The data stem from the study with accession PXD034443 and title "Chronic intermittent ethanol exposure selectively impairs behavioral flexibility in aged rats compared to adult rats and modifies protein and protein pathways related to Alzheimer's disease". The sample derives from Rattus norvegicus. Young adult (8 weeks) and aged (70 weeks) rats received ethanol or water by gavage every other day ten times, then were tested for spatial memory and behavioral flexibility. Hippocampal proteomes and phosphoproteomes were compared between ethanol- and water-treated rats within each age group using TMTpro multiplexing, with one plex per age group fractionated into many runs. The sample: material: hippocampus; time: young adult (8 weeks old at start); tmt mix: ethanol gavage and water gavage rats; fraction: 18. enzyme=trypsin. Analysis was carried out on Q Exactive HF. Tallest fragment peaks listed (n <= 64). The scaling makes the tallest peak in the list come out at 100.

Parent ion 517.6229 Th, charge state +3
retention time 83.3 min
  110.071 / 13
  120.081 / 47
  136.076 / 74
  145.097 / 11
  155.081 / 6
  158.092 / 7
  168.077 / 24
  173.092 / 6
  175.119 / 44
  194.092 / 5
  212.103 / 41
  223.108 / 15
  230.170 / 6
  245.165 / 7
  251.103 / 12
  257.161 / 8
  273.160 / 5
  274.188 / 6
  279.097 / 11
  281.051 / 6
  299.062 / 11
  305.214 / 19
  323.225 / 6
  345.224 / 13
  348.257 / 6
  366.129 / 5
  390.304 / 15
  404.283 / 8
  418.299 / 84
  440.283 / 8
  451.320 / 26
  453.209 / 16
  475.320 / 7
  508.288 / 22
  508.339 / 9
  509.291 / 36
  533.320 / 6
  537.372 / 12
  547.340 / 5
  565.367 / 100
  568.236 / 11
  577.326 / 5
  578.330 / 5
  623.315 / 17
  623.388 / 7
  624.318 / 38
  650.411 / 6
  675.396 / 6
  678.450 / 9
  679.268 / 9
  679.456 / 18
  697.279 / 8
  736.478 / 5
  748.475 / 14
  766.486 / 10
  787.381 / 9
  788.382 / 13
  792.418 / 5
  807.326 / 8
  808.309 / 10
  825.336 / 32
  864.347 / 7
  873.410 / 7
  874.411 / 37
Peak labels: 175.12 is y1 +R, 274.19 is y2 +V, 345.22 is y3 +A, 508.29 is y4 +Y, 623.32 is y5 +D, 873.41 is y7 +SY, 418.30 is b1 +(+304.21)-L, 565.37 is b2 +F, 678.45 is b3 +L, 158.09 is y1-NH3, 257.16 is y2-NH3, 390.30 is a1, 537.37 is a2, 223.11 is int SY-CO, 251.10 is int SY, 279.10 is int YD, 366.13 is int SYD, 120.08 is imm F, 136.08 is imm Y, 305.21 is whole tag
Putative peptide: (+304.21)-LFLSYDYAVR
Chance of being right: 99%
Modifications: a TMTpro tag on the N-terminus
Molecular formula: C68[13C]7H112N14[15N]2O19
Precursor error: +0.2 ppm
Intensity explained: 50%
Bond coverage: 8 of 9
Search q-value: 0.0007
Source protein: Prenylcysteine oxidase 1 (Pcyox1, Q99ML5)
Order taken from the database: S4-Y5